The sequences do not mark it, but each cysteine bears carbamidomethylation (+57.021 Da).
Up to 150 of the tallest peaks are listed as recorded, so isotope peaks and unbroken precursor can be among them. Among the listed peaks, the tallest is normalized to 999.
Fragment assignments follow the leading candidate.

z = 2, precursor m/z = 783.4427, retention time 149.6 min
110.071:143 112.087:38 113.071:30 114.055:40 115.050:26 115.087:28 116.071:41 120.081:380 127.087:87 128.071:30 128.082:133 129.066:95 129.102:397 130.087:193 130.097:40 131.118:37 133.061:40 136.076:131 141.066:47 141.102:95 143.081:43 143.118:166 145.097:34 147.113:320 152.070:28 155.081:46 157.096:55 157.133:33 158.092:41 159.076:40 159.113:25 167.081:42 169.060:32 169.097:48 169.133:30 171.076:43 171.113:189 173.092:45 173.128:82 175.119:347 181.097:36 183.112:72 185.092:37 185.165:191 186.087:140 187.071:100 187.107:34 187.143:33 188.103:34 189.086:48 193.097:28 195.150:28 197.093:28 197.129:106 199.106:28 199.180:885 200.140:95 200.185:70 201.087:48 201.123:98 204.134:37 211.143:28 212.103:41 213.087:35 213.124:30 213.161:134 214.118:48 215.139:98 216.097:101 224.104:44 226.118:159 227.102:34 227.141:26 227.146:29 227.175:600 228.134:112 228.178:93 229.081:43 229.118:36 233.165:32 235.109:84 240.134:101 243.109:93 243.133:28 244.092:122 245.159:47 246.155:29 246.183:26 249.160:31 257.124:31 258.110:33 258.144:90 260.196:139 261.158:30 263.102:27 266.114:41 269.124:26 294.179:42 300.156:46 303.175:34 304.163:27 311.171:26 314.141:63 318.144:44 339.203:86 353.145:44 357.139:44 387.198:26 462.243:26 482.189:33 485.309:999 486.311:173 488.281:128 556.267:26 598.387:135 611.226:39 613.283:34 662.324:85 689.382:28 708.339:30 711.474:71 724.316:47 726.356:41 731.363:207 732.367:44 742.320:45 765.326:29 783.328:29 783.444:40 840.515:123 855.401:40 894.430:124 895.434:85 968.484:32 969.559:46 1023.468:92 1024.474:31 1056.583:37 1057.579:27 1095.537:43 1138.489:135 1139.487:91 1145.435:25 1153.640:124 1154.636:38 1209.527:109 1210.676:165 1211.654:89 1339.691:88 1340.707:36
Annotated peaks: 147.113 = y1 +K; 260.196 = y2 +L; 485.309 = y4 +PQ; 598.387 = y5 +I; 711.474 = y6 +I; 840.515 = y7 +E; 969.559 = y8 +E; 1056.583 = y9 +S; 1153.640 = y10 +P; 1210.676 = y11 +G; 1339.691 = y12 +E; 227.175 = b2 +LL; 726.356 = b7; 855.401 = b8 +E; 968.484 = b9 +I; 129.102 = y1-H2O; 130.087 = y1-NH3; 199.180 = a2; 783.444 = prec++; 300.156 = internal-LEG; 339.203 = internal-IPQ; 200.185 = a2 iso1; 228.178 = b2 iso1; 486.311 = y4 iso1; 1057.579 = y9 iso1; 1154.636 = y10 iso1
Best match: LLEGPSEEIIPQLK (confidence 0.99)
Modifications: none; Molecular formula: C71H120N16O23; Precursor mass error: -0.2 ppm; Matched intensity: 39%; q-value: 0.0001; Measured neutral mass: 1564.871 Da
Looks chimeric with: IGGQADEYGADALER (2+, m/z 782.87): 171.113 = b2; 175.119 = y1; 228.134 = b3; 304.163 = y2; 488.281 = y4; 731.363 = y7; 894.430 = y8; 1023.468 = y9; 1138.489 = y10; 1209.527 = y11

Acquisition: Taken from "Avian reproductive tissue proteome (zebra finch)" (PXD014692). The material is from Taeniopygia guttata. Digestion: trypsin. Data were collected with HCD fragmentation on Q Exactive.